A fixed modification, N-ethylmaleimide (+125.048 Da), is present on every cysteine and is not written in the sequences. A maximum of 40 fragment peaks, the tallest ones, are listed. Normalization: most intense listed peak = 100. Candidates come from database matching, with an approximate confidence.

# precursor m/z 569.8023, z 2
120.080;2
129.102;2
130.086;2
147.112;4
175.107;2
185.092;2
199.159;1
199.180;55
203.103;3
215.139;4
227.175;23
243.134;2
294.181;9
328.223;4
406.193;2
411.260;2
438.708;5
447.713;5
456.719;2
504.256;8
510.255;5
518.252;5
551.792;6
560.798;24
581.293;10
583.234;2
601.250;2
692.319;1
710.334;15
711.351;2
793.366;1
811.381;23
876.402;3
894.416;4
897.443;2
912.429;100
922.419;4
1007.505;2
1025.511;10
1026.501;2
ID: LLTTEASEFK
Probability correct: 99%
Mods: none
Chemical formula: C51H83N11O18
Calculated monoisotopic mass: 1137.5918 Da
Precursor error: -1.5 ppm
Share of listed intensity explained: 90%
Bonds covered: 8 of 9
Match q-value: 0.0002
Order taken from the database: S7-E8
Peak identities: {"imm F": 120.080, "y1-H2O": 129.102, "y1-NH3": 130.086, "y1": 147.112, "internal-TT-CO": 175.107, "internal-TT-H2O": 185.092, "a2": 199.180, "internal-TT": 203.103, "internal-LT": 215.139, "b2": 227.175, "y2": 294.181, "b3": 328.223, "y7 2+": 406.193, "b4-H2O": 411.260, "y8-H2O 2+": 447.713, "y8 2+": 456.719, "y9-H2O 2+": 504.256, "y4": 510.255, "p-H2O 2+": 560.798, "y5": 581.293, "y6-H2O": 692.319, "y6": 710.334, "y7-H2O": 793.366, "y7": 811.381, "y8-H2O": 894.416, "y8": 912.429, "y9-H2O": 1007.505, "y9": 1025.511}

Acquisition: The study covers Yarrowia lipolytica and Rhodotorula toruloides. Digestion protease: trypsin. The spectra were recorded with HCD fragmentation.